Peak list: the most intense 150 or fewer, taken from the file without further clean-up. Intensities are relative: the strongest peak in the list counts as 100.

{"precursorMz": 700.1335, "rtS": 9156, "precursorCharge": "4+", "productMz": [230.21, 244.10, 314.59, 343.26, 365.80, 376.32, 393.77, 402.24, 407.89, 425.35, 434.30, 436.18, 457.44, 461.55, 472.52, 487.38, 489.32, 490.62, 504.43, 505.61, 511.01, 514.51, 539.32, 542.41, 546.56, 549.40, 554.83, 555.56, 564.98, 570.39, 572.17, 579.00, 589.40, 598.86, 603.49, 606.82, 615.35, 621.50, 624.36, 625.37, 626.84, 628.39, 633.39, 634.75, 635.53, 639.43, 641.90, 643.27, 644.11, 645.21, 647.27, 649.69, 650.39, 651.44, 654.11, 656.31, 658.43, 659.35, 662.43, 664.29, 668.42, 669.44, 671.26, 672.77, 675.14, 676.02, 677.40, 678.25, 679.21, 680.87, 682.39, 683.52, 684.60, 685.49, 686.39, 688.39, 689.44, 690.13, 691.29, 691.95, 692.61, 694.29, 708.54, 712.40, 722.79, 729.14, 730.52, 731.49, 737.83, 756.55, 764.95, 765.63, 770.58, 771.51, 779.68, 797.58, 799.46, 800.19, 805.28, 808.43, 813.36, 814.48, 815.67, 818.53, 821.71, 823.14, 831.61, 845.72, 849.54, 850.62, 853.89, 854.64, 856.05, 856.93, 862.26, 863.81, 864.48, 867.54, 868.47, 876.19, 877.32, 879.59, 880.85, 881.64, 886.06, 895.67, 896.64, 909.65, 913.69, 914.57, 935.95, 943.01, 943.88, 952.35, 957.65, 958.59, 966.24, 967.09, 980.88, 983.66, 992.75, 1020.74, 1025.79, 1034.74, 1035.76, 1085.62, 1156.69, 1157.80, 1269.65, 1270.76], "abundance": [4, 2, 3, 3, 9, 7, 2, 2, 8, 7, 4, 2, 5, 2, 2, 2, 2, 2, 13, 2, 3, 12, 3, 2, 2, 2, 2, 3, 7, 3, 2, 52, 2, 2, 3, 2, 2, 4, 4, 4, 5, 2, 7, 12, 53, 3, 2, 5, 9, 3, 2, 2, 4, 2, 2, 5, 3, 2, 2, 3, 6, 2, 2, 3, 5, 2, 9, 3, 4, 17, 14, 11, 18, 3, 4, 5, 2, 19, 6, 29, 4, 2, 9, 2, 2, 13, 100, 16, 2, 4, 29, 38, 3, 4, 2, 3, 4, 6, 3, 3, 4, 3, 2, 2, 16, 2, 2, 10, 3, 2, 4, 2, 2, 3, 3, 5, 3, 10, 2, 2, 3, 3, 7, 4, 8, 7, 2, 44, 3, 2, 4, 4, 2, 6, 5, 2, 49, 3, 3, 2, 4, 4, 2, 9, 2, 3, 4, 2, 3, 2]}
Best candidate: (+229.16)-RIEGEVNEILFC(+57.02)QLHPEQK(+229.16) (confidence 99%)
Modified residues: a TMT 6/10/11-plex tag on the N-terminus, carbamidomethylation on C12 and a TMT 6/10/11-plex tag on K19 | Molecular formula: C118[13C]8H203N31[15N]2O36S | Theoretical neutral mass: 2796.4998 Da | Mass error: +1.8 ppm | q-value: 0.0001 | Protein's organism: Homo sapiens | Neutral mass: 2796.505 Da | Residues whose order the peaks leave open: R1-E5, F11-C12
Peak labels:
365.80	y4++
376.32	y1
407.89	b5++
504.43	y2
505.61	y2 13C
514.51	b7++
579.00	b8++
633.39	y3
635.53	b9++
690.13	b15+++
691.95	b10++
708.54	y9++
730.52	y4
731.49	y4 13C
764.95	y10++
821.71	y11++
845.72	b12++
867.54	y5
868.47	y5 13C
909.65	b13++
913.69	b6
914.57	b6 13C
966.24	b14++
1034.74	b15++
1156.69	b8
1157.80	b8 13C

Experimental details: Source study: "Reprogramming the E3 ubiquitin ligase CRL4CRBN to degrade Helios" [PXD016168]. The sample analysed here came from Homo sapiens. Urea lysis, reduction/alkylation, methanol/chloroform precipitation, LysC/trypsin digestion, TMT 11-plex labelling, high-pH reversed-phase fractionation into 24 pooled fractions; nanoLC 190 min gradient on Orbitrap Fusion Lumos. Recorded for this sample: run type: fraction series; strain: Jurkat; material: cells; health: T-cell acute lymphoblastic leukemia cell line; time: 4 hours; tmt channels: vehicle (DMSO) x3, ALV1 1 µM, ALV2 1 µM; fraction: 12. Digestion enzyme: trypsin. Which instrument and fragmentation? Orbitrap Fusion Lumos and CID. MS2 resolution: low (0.5 m/z tolerance).